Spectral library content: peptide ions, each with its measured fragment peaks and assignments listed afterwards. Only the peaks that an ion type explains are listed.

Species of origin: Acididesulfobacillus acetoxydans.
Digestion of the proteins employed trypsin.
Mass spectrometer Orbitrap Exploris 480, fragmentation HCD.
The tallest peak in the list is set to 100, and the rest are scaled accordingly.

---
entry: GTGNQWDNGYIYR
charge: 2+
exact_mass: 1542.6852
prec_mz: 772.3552
x: [131.082, 159.077, 159.093, 175.120, 198.089, 312.133, 330.141, 338.184, 441.176, 451.269, 458.203, 598.782, 599.269, 614.330, 671.353, 763.840, 785.400, 883.408, 900.427, 1069.486, 1086.505, 1197.539, 1214.576, 1385.618]
height: [6, 10, 7, 22, 7, 7, 11, 31, 16, 24, 12, 9, 9, 8, 28, 22, 49, 7, 92, 7, 100, 11, 19, 8]
label: ["a2", "b2", "W immonium", "y1", "b3-H2O", "b4-H2O", "b4", "y2", "b5-NH3", "y3", "b5", "y9-H2O++", "y9-NH3++", "y4", "y5", "precursor-NH3++", "y6", "y7-NH3", "y7", "y8-NH3", "y8", "y9-NH3", "y9", "y11"]
Estimated confidence: 99%

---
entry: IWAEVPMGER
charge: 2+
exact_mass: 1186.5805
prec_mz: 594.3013
x: [159.092, 175.120, 201.088, 230.130, 258.123, 272.177, 295.144, 300.173, 371.209, 387.168, 486.237, 500.251, 529.248, 572.249, 589.279, 688.349, 817.391, 888.429, 1074.509]
height: [10, 5, 2, 2, 4, 24, 1, 22, 6, 6, 3, 5, 3, 5, 51, 22, 25, 100, 11]
label: ["W immonium", "y1", "int AE", "int WA-CO", "int WA", "a2", "y5++", "b2", "b3", "int WAE", "int WAEV", "b4", "y9-NH3++", "y5-NH3", "y5", "y6", "y7", "y8", "y9"]
Estimated confidence: 99%

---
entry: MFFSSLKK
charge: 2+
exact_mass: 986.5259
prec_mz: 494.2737
x: [104.053, 120.081, 129.103, 130.087, 147.114, 235.109, 242.187, 251.123, 257.200, 267.152, 275.209, 279.118, 295.147, 304.131, 322.142, 329.219, 355.220, 382.178, 388.296, 419.745, 426.187, 428.753, 435.228, 475.327, 485.764, 562.359, 691.417, 709.428, 838.489, 856.497]
height: [48, 23, 24, 4, 8, 2, 6, 100, 3, 6, 11, 25, 3, 6, 3, 1, 3, 2, 4, 2, 2, 7, 3, 7, 1, 30, 5, 98, 3, 49]
label: ["M immonium", "F immonium", "y1-H2O", "y1-NH3", "y1", "int FS", "int LK", "a2", "y2-H2O", "int FF-CO", "y2", "b2", "int FF", "int FSS-H2O", "int FSS", "int SLK", "y6++", "int FFS", "y3", "y7-H2O++", "b3", "y7++", "int FSSL", "y4", "precursor-NH3++", "y5", "y6-H2O", "y6", "y7-H2O", "y7"]
Estimated confidence: 99%

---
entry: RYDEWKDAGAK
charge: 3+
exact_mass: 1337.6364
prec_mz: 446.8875
x: [102.056, 129.103, 129.115, 130.087, 136.077, 147.114, 159.093, 209.094, 346.206, 388.207, 435.205, 461.238, 536.251, 564.243, 589.331, 750.325]
height: [11, 100, 6, 19, 10, 17, 15, 12, 7, 7, 13, 24, 6, 26, 14, 13]
label: ["E immonium", "y1-H2O", "a1", "y1-NH3", "Y immonium", "y1", "W immonium", "b3-H2O++", "y4", "y7++", "b3", "y5", "a4", "b4", "y6", "b5"]
Estimated confidence: 99%